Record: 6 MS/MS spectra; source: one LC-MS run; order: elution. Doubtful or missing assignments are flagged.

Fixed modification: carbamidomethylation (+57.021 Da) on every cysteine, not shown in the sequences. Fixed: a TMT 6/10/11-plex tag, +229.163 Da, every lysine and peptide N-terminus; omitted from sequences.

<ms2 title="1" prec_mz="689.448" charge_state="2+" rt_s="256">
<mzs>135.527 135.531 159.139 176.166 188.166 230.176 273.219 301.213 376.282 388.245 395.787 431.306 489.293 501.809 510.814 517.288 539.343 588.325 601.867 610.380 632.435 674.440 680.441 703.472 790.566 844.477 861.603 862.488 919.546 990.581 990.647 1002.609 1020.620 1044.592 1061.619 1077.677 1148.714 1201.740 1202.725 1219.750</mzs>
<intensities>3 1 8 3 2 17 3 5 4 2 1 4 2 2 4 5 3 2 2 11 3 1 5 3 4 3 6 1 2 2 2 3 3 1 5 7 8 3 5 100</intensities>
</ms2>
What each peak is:
ion	m/z
y1 +K	376.282
y3 +GK	790.566
y4 +A	861.603
y4^2+	431.306
y5 +E	990.647
y6 +S	1077.677
y6^2+	539.343
b1 +A	301.213
b2 +S	388.245
b3 +E	517.288
b4 +A	588.325
b6 +GK	1002.609
b6^2+	501.809
a1	273.219
a3	489.293
precursor-18^2+	680.441
Putative IDs: {"ASEAGKK": "85%"}
Mods: only the fixed ones; Formula: C52[13C]12H111N12[15N]3O17

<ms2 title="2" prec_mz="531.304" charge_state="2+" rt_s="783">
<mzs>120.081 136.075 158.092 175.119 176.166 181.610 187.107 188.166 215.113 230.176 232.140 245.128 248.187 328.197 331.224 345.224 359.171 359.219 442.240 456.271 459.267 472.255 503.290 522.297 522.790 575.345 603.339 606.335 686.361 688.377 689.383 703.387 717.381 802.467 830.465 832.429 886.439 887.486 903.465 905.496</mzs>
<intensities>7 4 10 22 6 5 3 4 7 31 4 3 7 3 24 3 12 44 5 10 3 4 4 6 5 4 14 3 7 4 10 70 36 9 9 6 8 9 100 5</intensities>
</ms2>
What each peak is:
ion	m/z
y1 +R	175.119
y2 +G	232.140
y3 +L	345.224
y4 +N	459.267
y5 +F	606.335
y6 +P	703.387
b1 +E	359.219
b2 +P	456.271
b3 +F	603.339
b4 +N	717.381
b5 +L	830.465
b6 +G	887.486
y1-17	158.092
y2-17	215.113
y3-17	328.197
y4-17	442.240
y6-17	686.361
a1	331.224
a3	575.345
a4	689.383
a5	802.467
precursor-18^2+	522.297
precursor-17^2+	522.790
int(PF)	245.128
int(PFN)	359.171
int(PFNL)	472.255
immonium F	120.081
Putative IDs: {"EPFNLGR": "90%"}
Mods: only the fixed ones; Formula: C45[13C]4H77N12[15N]O13; Protein: Bifunctional aspartokinase/homoserine dehydrogenase 1 (thrA, P00561); Organism: Escherichia coli

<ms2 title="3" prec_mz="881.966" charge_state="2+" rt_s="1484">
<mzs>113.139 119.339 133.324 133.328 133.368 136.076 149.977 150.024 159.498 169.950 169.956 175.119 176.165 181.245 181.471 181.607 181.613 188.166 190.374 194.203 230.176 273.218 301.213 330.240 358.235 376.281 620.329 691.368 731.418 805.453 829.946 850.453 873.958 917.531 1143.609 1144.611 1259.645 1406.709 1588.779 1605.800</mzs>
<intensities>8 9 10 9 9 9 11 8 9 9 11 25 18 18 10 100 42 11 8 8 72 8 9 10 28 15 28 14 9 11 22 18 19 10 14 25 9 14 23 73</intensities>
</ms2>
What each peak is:
ion	m/z
y1 +R	175.119
y10	1143.609
b1 +Q	358.235
b3 +FD	620.329
b4 +A	691.368
b6 +LL	917.531
a1	330.240
Putative IDs: {"QFDALLQEQSAQR": "55%"}

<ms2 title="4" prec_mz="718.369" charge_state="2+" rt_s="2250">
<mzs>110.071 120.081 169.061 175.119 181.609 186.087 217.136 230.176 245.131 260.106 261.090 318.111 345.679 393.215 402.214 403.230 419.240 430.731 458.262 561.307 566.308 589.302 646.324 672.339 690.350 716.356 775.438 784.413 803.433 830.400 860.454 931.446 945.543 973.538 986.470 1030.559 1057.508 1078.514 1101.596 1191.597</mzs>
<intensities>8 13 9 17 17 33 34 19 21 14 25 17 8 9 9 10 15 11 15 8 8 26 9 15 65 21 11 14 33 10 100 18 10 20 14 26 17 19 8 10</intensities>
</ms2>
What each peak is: none made
Putative IDs: no confident match

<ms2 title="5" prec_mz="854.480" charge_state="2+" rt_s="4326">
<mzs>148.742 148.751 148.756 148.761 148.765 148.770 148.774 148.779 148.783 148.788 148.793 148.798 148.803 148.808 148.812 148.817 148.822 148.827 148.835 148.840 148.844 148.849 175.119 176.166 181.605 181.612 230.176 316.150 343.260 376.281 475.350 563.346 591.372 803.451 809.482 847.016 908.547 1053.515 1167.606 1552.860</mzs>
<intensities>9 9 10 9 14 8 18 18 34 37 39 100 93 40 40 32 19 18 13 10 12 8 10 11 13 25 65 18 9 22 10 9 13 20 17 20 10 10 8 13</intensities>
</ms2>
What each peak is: none made
Putative IDs: unidentified

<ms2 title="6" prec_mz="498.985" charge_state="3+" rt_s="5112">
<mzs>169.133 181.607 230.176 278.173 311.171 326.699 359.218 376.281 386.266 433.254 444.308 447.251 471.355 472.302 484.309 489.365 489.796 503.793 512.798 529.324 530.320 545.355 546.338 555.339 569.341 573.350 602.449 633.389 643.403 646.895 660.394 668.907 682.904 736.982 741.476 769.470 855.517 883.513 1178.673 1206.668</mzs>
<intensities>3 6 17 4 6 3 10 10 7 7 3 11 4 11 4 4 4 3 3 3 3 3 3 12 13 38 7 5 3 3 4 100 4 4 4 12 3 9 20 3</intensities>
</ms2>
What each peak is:
ion	m/z
y1 +K	376.281
y2 +L	489.365
y3 +I	602.449
y8^2+	555.339
b1 +R	386.266
b4 +GVT	643.403
b6^2+ +YS	447.251
b7^2+ +I	503.793
y8-18^2+	546.338
Putative IDs: {"RGVTYSILK": "30%"}

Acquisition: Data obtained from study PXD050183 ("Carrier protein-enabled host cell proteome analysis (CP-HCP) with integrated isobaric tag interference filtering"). Species sampled: Escherichia coli. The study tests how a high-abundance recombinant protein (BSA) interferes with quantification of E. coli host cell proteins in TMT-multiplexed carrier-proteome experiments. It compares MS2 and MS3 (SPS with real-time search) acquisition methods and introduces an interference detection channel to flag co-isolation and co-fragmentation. Sample details: strain: DH5-alpha; material: cell lysate digest; medium: LB broth. The protease here was trypsin. Setup: Orbitrap Fusion, HCD.